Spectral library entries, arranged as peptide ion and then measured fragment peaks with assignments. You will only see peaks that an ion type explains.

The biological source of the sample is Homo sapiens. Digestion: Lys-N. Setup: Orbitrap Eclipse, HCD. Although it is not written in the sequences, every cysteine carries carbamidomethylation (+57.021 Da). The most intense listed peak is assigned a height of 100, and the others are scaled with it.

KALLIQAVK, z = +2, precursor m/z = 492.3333
129.102 100.00 (y(1)-H2O)
130.086 11.77 (y(1)-NH3)
147.113 13.78 (y(1))
183.113 6.77 (b(2)-NH3)
185.130 4.06 (int(AL))
200.141 8.95 (b(2))
246.178 4.31 (y(2))
298.215 7.78 (int(ALL))
317.219 11.77 (y(3))
445.278 11.38 (y(4))
483.822 13.93 (precursor-NH3++)
558.360 18.81 (y(5))
667.451 8.09 (b(6))
671.445 22.29 (y(6))
738.484 12.32 (b(7))
784.527 44.92 (y(7))
855.567 39.45 (y(8))
Confidence: high, 99%